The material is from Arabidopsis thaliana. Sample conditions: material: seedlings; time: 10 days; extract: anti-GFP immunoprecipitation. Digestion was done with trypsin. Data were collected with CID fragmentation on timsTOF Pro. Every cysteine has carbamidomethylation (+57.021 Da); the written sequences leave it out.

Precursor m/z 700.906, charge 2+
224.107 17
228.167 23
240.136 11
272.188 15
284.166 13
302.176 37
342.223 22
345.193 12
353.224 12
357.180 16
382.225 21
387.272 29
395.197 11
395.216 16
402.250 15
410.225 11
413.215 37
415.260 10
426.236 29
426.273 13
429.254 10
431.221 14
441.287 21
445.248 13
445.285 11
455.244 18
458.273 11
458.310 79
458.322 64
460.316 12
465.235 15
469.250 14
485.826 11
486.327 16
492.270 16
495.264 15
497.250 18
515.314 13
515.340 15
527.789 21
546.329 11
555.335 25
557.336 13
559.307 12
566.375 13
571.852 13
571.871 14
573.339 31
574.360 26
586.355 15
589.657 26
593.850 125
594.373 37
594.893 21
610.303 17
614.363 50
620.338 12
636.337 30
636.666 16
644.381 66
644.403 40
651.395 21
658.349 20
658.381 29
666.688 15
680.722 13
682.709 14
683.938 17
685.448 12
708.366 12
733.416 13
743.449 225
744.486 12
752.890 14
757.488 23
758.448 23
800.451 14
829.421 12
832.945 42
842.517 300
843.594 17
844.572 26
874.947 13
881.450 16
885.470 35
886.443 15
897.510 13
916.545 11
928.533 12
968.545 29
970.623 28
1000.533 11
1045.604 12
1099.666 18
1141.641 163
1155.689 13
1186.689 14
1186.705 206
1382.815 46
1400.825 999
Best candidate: TISEKVVADALVR
How sure: confident, 99%
Other candidates: n/a
Modified residues: none
Elemental formula: C61H109N17O20
Monoisotopic mass: 1399.8035 Da
Bond coverage: 9 of 12
Residues whose order the peaks leave open: T1-I2, L11-R13
Marked peaks: 387.27: y3 | 458.31: y4 | 573.34: y5 | 644.38: y6 | 743.45: y7 | 842.52: y8 | 970.62: y9 | 1099.67: y10 | 1186.69: y11 | 593.85: y11(2+) | 302.18: b3 | 431.22: b4 | 559.31: b5 | 658.38: b6 | 441.29: y4-NH3 | 555.34: y5-H2O | 284.17: b3-H2O | 413.22: b4-H2O | 1400.83: parent | 357.18: int. VADA